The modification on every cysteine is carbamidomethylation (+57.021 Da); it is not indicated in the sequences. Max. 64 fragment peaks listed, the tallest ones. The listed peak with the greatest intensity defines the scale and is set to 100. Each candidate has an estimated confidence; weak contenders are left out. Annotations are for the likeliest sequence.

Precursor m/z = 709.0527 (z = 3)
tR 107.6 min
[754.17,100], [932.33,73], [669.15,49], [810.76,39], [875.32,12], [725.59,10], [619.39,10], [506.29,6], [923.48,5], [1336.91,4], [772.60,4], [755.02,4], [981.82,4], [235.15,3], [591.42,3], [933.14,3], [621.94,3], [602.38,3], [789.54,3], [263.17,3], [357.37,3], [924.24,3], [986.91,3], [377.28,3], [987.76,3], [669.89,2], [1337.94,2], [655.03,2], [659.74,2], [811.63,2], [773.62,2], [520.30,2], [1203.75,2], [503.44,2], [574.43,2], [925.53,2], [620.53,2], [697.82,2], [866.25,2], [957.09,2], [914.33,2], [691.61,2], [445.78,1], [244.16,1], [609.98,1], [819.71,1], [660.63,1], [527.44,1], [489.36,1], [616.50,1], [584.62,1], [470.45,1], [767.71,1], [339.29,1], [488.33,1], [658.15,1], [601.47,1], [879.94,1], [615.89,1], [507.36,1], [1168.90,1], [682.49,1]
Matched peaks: a(2) at 235.15, b(2) at 263.17, b(3) at 377.28, b(4) at 506.29, b(4) iso1 at 507.36, a(5) at 591.42, b(5)-NH3 at 602.38, b(5) at 619.39, b(5) iso1 at 620.53, y(17)^3+ at 621.94, y(18)^3+ at 655.03, y(12)^2+ at 669.15, y(13)^2+ at 725.59, y(14)^2+ at 754.17, b(7) at 789.54, y(15)^2+ at 810.76, y(16)^2+ at 875.32, y(17)^2+ at 932.33, y(18)^2+ at 981.82, y(12) at 1336.91, y(12) iso1 at 1337.94
Match: YVNELGLPAYDAHVLTLTK[+8.0142]
Certainty: very high
Mods: a heavy SILAC label on K19
Chemical formula: C92[13C]6H153N21[15N]2O29
Calculated monoisotopic mass: 2124.1347 Da
Backbone bonds with an ion: 7 of 18
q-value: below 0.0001
From protein: Aspartyl/glutamyl-tRNA(Asn/Gln) amidotransferase subunit B (gatB, A6QIC7)
Measured neutral mass: 2124.136 Da
Residues the ladder does not order: P8-K19

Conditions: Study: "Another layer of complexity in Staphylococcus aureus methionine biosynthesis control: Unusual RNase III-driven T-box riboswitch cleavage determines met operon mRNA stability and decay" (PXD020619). The sample derives from Staphylococcus aureus subsp. aureus str. Newman. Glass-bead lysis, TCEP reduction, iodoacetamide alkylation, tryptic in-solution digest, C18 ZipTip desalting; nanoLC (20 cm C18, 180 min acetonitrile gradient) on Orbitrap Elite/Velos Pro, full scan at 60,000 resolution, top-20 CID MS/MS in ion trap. Protein digestion was performed with trypsin. Dissociation method: CID. MS2 resolution: low (0.5 m/z tolerance).